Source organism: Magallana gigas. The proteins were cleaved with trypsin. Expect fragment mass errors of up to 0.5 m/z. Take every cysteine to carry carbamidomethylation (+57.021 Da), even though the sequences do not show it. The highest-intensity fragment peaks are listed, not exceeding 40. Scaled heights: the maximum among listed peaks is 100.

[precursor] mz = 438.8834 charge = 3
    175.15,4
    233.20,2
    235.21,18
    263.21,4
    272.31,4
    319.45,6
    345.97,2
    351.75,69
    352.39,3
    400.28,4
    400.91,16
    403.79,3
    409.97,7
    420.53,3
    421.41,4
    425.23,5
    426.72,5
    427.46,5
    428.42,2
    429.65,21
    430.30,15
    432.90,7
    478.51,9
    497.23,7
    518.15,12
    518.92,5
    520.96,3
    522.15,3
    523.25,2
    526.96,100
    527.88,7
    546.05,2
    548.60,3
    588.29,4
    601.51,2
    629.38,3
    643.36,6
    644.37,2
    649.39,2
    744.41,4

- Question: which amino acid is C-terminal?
  That is arginine (R).

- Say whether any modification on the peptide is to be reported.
  No modifications to list.

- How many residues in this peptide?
  The peptide is 10 residues long.

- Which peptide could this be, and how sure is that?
  DFPHFQDRPR (confidence 99%)

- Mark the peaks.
  - 175.15: y1
- 235.21: a2
- 263.21: b2
- 351.75: y8^3
- 400.91: y9^3 or y6-H2O^2
- 409.97: y6^2
- 478.51: y7^2
- 497.23: b4
- 518.15: y8-H2O^2 or y8-NH3^2
- 526.96: y8^2